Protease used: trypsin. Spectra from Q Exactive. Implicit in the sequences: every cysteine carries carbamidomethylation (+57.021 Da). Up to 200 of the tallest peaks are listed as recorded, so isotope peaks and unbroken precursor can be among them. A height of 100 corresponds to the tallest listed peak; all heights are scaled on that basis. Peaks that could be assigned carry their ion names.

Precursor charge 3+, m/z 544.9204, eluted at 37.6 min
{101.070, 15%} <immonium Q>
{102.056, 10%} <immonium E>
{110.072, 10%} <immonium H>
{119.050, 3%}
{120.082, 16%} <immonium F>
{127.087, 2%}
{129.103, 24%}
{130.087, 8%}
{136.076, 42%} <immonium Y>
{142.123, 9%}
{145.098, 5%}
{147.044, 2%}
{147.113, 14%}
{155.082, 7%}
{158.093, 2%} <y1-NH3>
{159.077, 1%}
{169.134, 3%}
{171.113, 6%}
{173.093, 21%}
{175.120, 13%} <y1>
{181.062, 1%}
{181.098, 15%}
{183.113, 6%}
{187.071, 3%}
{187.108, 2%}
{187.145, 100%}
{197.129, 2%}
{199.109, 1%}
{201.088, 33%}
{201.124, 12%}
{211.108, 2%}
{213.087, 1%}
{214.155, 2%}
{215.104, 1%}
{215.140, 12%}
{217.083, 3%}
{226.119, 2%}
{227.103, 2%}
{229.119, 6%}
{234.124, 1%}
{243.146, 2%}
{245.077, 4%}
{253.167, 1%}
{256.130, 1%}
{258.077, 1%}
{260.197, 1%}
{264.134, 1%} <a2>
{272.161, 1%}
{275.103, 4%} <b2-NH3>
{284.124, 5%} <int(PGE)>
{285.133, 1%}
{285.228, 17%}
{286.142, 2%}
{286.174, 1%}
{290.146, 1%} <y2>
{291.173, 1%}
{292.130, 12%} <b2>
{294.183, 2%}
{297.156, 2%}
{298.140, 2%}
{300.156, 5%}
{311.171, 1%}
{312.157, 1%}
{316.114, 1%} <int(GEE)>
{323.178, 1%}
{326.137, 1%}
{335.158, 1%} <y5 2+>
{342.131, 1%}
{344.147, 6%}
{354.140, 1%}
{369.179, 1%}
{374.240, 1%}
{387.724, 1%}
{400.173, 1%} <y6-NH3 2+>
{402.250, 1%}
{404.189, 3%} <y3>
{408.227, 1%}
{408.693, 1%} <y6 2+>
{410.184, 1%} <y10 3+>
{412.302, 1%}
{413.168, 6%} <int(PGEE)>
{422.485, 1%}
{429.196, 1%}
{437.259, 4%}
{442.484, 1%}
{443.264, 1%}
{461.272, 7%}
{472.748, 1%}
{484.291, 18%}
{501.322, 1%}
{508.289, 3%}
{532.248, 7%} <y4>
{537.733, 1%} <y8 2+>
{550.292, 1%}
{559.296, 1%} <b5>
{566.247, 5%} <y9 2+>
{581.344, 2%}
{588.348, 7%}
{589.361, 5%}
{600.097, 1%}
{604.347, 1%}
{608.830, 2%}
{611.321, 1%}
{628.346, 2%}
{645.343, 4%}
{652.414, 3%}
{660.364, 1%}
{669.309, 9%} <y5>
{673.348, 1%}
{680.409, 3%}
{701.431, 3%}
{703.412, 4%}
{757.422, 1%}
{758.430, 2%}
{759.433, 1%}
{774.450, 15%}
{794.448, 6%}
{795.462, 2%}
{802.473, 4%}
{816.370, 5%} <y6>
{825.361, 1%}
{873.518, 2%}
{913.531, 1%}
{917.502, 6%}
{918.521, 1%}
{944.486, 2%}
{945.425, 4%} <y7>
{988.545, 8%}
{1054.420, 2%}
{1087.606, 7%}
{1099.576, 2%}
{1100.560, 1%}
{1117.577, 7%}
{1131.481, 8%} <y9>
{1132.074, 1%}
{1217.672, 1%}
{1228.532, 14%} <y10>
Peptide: YQIPGEEFHQNDR (99%)
Elemental formula: C71H101N21O24; Calculated mass: 1631.7328 Da; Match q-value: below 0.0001; Protein match: Transcription termination/antitermination protein NusA (nusA, A0A0B7GWF1); Residues: 163-175; Measured neutral mass: 1631.739 Da
Likely interfering peptide: TIAEVEDVANKSNIK, 3+, precursor 544.29. Ions: y1 147.113, b2 215.140, y2 260.197, y3 374.240, y4 461.272, y6 703.412, y7 774.450, y8 873.518, y9 988.545